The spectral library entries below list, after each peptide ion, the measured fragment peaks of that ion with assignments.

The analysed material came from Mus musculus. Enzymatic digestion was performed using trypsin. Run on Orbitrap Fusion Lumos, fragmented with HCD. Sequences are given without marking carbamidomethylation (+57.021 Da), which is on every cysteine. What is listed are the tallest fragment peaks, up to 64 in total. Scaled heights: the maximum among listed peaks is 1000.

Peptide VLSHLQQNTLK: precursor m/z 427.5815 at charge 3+
[101.071,73] (imm(Q))
[110.071,629] (imm(H))
[120.081,76]
[129.102,623] (y1-H2O)
[130.086,415] (y1-NH3)
[131.081,309]
[136.076,185]
[143.081,237]
[143.117,64]
[145.097,247]
[147.113,617] (y1)
[159.076,97]
[166.062,109]
[173.092,221]
[175.119,299]
[179.093,56]
[183.149,58]
[185.165,1000] (a2)
[197.103,100] (int SH-CO)
[201.122,71] (int LS)
[203.127,244]
[208.070,86]
[213.159,74] (b2)
[223.156,58] (int HL-CO)
[225.098,926] (int SH)
[251.150,185] (int HL)
[260.196,261] (y2)
[268.138,103]
[272.161,76]
[298.037,57]
[320.169,186] (int LSH-H2O)
[338.182,468] (int LSH)
[370.717,310]
[372.212,101]
[395.201,56]
[423.187,53]
[451.269,63] (int LSHL)
[466.242,75] (int SHLQ)
[474.126,54]
[475.288,82] (y4)
[491.278,832] (y8^2)
[514.298,259]
[526.282,53] (y9-NH3^2)
[530.772,58]
[531.292,70]
[531.783,56]
[534.791,671] (y9^2)
[582.327,65] (y10-H2O^2)
[582.818,63] (y10-NH3^2)
[585.335,103] (y5-H2O)
[586.325,58] (y5-NH3)
[591.339,584] (y10^2)
[603.340,109] (y5)
[617.359,96]
[643.382,79]
[684.398,250]
[692.339,65]
[693.335,73]
[714.377,101] (y6-NH3)
[726.370,55]
[731.401,405] (y6)
[759.343,65]
[844.488,736] (y7)
[922.460,82]
Probability correct: 99%

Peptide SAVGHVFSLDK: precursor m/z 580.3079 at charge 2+
[101.071,216]
[106.952,127]
[108.057,144]
[110.071,692] (imm(H))
[120.081,590] (imm(F))
[129.102,1000] (y1-H2O)
[130.086,168] (y1-NH3)
[131.081,190] (a2)
[136.075,641]
[147.113,758] (y1)
[157.098,148]
[159.076,329] (b2)
[159.982,159]
[167.055,325]
[175.118,281]
[178.264,132]
[193.158,168]
[215.139,176]
[251.103,338]
[260.041,184]
[262.136,166] (y2)
[285.010,187]
[294.155,194] (int VGH)
[357.066,327]
[379.196,246]
[594.725,161]
[596.291,162]
[609.322,196] (y5)
[764.323,330]
[818.991,198]
[902.462,192] (y8)
Probability correct: 99%

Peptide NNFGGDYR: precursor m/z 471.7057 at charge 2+
[102.055,92]
[102.305,80]
[110.071,339]
[115.087,93]
[120.081,511] (imm(F))
[129.102,718]
[130.086,93]
[136.075,127] (imm(Y))
[147.112,149]
[158.093,147] (y1-NH3)
[167.045,100]
[175.119,743] (y1)
[184.071,160]
[212.066,192] (b2-NH3)
[220.815,108]
[229.093,180] (b2)
[290.633,90]
[338.182,1000] (y2)
[393.187,98]
[414.735,132]
[510.234,139] (y4)
[567.251,737] (y5)
[714.319,343] (y6)
[759.380,208]
[821.314,106]
Probability correct: 99%

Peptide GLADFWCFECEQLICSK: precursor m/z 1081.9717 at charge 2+
[110.072,70]
[111.730,37]
[115.958,33]
[120.081,171] (imm(F))
[122.080,36]
[124.563,38]
[129.102,77] (y1-H2O)
[130.085,43] (y1-NH3)
[136.075,32]
[143.118,216] (a2)
[147.112,66] (y1)
[148.642,37]
[157.752,29]
[159.091,359] (imm(W))
[171.113,310] (b2)
[234.145,174] (y2)
[238.901,32]
[242.149,140] (b3)
[245.164,45]
[290.080,33] (int EC)
[301.772,38]
[328.690,33]
[334.152,60] (int FW)
[344.196,47]
[347.115,58] (int WC)
[357.177,228] (b4)
[386.959,36]
[391.168,56]
[394.175,1000] (y3)
[396.823,37]
[433.204,45]
[437.145,45] (int CFE)
[441.142,49]
[459.220,73]
[476.249,149] (a5)
[497.246,41]
[499.234,34]
[504.246,211] (b5)
[507.259,249] (y4)
[577.234,36]
[579.555,33]
[580.707,38]
[620.341,219] (y5)
[690.319,125] (b6)
[737.321,43] (y11^2)
[748.399,72] (y6)
[764.786,59]
[807.339,56]
[850.352,48] (b7)
[878.430,53]
[967.370,42]
[1037.470,201] (y8)
[1038.450,73]
[1159.550,45]
[1166.524,268] (y9)
[1175.379,40]
[1229.662,66]
[1313.593,304] (y10)
[1314.572,173]
[1400.133,41]
[1428.651,46]
[1473.608,376] (y11)
[1659.670,176] (y12)
Probability correct: 99%

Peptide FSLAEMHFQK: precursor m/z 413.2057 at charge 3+
[101.072,12] (imm(Q))
[102.055,14] (imm(E))
[103.054,15]
[106.032,37]
[110.072,78] (imm(H))
[120.081,1000] (imm(F))
[122.081,12]
[128.107,55]
[129.102,157] (y1-H2O)
[130.086,42] (y1-NH3)
[136.076,39]
[144.081,45]
[147.113,53] (y1)
[157.133,117] (int LA-CO)
[162.091,61]
[173.128,293] (int SL-CO)
[175.119,48]
[185.128,62] (int LA)
[187.144,17]
[196.065,13]
[201.087,15] (int AE)
[201.123,105] (int SL)
[201.341,11]
[207.113,108] (a2)
[215.139,23]
[232.259,10]
[235.107,42] (b2)
[243.134,19]
[284.169,11]
[314.170,11] (int LAE)
[347.694,12]
[355.072,12]
[355.687,16]
[387.206,10]
[401.193,15] (y6-H2O^2)
[422.242,18] (y3)
[433.694,12]
[435.269,15]
[445.712,49] (y7^2)
[466.243,15]
[488.777,10]
[502.254,39] (y8^2)
[545.216,11] (int EMHF)
[545.773,13] (y9^2)
[548.350,13]
[549.347,14]
[559.300,46] (y4)
[571.005,12]
[607.986,10]
[616.254,14]
[690.337,37] (y5)
[764.813,17]
[785.373,12]
[801.366,15] (y6-H2O)
[819.381,44] (y6)
[863.463,13]
[890.417,115] (y7)
Probability correct: 99%

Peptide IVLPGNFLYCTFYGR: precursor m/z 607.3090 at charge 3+
[102.055,35]
[110.072,39]
[120.081,1000] (imm(F))
[129.102,123]
[133.043,108] (imm(C(cam)))
[136.075,632] (imm(Y))
[143.118,33]
[147.112,60]
[155.081,36] (int PG)
[157.133,194]
[159.091,101]
[175.119,158] (y1)
[181.097,48]
[185.128,182]
[185.165,463] (a2)
[201.123,43]
[213.160,403] (b2)
[218.148,28]
[225.043,91]
[232.141,37] (y2)
[233.164,196] (int FL-CO)
[239.095,114]
[248.159,31]
[249.159,32]
[261.160,65] (int FL)
[269.124,256] (int PGN)
[272.169,29]
[299.060,32]
[300.154,129]
[347.227,28]
[378.173,30] (y3-NH3)
[384.151,29]
[388.199,53]
[388.728,29]
[395.202,170] (y3)
[399.163,31]
[416.190,181] (int PGNF)
[472.323,37]
[484.256,55]
[492.231,31]
[501.279,58]
[510.256,34]
[512.251,60]
[529.275,170] (int PGNFL)
[542.272,135] (y4)
[594.360,67] (b6)
[624.332,32]
[628.336,38]
[642.359,53]
[643.317,332] (y5)
[688.418,43]
[741.422,114] (b7)
[748.323,34]
[764.791,44]
[764.917,36]
[801.496,39]
[803.346,410] (y6)
[857.387,53]
[953.555,139]
[966.413,396] (y7)
[968.404,51]
[1029.602,48]
[1030.626,55]
[1079.488,39] (y8)
Probability correct: 99%